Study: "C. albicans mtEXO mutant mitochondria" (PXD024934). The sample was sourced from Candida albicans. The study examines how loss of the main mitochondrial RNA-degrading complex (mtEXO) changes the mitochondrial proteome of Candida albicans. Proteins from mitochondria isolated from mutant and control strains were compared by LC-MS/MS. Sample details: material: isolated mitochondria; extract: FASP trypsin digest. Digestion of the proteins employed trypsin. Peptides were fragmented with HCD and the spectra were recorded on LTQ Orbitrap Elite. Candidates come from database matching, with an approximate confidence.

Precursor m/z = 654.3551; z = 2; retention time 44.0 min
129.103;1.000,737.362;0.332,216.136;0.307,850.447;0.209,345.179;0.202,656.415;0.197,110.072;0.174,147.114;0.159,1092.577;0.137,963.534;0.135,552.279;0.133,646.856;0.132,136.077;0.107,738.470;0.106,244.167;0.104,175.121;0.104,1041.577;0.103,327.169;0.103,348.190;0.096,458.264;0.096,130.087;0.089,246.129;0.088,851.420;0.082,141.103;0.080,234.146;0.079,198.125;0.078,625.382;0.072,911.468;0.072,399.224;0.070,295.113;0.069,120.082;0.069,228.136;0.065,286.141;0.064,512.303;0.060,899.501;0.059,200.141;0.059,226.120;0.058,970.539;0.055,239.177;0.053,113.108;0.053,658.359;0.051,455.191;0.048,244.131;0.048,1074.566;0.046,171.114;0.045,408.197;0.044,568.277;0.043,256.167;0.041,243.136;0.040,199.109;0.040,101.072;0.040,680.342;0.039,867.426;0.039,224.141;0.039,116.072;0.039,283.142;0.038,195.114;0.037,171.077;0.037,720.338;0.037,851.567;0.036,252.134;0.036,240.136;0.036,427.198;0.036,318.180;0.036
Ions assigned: 147.114 = y(1)+ +K, 234.146 = y(2)+ +S, 348.190 = y(3)+ +N, 552.279 = y(5)+ +GF, 680.342 = y(6)+ +Q, 737.362 = y(7)+ +G, 850.447 = y(8)+ +L, 963.534 = y(9)+ +L, 1092.577 = y(10)+ +E, 216.136 = b(2)+ +SK, 345.179 = b(3)+ +E, 458.264 = b(4)+ +L, 1074.566 = b(10)+, 129.103 = y(1)-H2O+, 130.087 = y(1)-NH3+, 720.338 = y(7)-NH3+, 198.125 = b(2)-H2O+, 199.109 = b(2)-NH3+, 327.169 = b(3)-H2O+, 101.072 = immonium Q, 120.082 = immonium F
Likeliest peptide: SKELLGQGFNSK
Confidence: 99%
Other possibilities: n/a
Molecular formula: C57H94N16O19
Precursor error: +5.8 ppm
Matched intensity: 55%
Cleavages seen: 9 of 11
Protein: Eukaryotic translation initiation factor 3 subunit C (NIP1, Q5AML1)
Location: 571-582
Neutral mass: 1306.696 Da
Order not shown by the fragments: S1-K2, G8-F9